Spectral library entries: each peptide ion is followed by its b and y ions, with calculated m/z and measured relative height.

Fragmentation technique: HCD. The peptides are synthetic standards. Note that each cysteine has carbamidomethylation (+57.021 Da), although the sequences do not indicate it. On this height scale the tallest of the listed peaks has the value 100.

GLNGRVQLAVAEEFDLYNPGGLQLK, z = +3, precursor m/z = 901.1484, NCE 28
147.1128; 19 = y1 / 260.1969; 10 = y2 / 388.2554; 11 = y3 / 455.2669; 10 = b9²⁺ / 498.2783; 6 = b5 / 504.8011; 10 = b10²⁺ /
540.3196; 9 = b11²⁺ / 558.3610; 12 = y5 / 604.8409; 9 = b12²⁺ / 615.3824; 7 = y6 / 669.3622; 7 = b13²⁺ / 712.4352; 100 = y7 /
725.4053; 15 = b7 / 800.4099; 8 = b15²⁺ / 826.4781; 49 = y8 / 838.4894; 16 = b8 / 909.5265; 34 = b9 / 989.5414; 46 = y9 /
1008.5949; 49 = b10 / 1072.5422; 6 = b20²⁺ / 1079.6320; 21 = b11 / 1102.6255; 7 = y10 / 1157.5950; 6 = b22²⁺ / 1208.6746; 12 = b12 /
1217.6525; 20 = y11 / 1337.7172; 9 = b13 / 1364.7208; 7 = y12

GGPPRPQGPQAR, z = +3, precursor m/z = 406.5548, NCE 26
115.0502; 3 = b2 / 175.1190; 1 = y1 / 212.1030; 1 = b3 / 236.1373; 1 = y4²⁺ / 246.1561; 1 = y2 / 264.6481; 1 = y5²⁺ /
345.6877; 1 = b7²⁺ / 374.2146; 1 = y3 / 377.2037; 1 = y7²⁺ / 455.2543; 3 = y8²⁺ / 465.2568; 1 = b5 / 471.2674; 2 = y4 /
503.7807; 100 = y9²⁺ / 528.2889; 3 = y5 / 552.3071; 33 = y10²⁺ / 580.8178; 1 = y11²⁺ / 656.3475; 1 = y6 / 690.3682; 1 = b7 /
747.3896; 1 = b8 / 753.4002; 3 = y7

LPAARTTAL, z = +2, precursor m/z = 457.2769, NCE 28
132.1019; 24 = y1 / 203.1390; 5 = y2 / 211.1441; 6 = b2 / 391.7296; 6 = b8²⁺ / 400.7349; 100 = y8²⁺ / 632.3726; 10 = y6 /
703.4097; 40 = y7 / 782.4519; 5 = b8 / 800.4625; 28 = y8

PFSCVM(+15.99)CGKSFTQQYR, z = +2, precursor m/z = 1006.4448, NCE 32
175.1190; 28 = y1 / 245.1284; 34 = b2 / 332.1605; 32 = b3 / 338.1823; 16 = y2 / 466.2408; 18 = y3 / 492.1911; 44 = b4 /
591.2595; 22 = b5 / 594.2994; 22 = y4 / 695.3471; 37 = y5 / 840.8682; 18 = y13²⁺ / 842.4155; 29 = y6 / 884.3842; 43 = y14²⁺ /
929.4476; 100 = y7 / 957.9184; 15 = y15²⁺ / 1057.5425; 21 = y8 / 1083.4420; 12 = b9 / 1114.5640; 73 = y9 / 1274.5946; 93 = y10 /
1421.6300; 35 = y11 / 1520.6985; 11 = y12 / 1767.7611; 10 = y14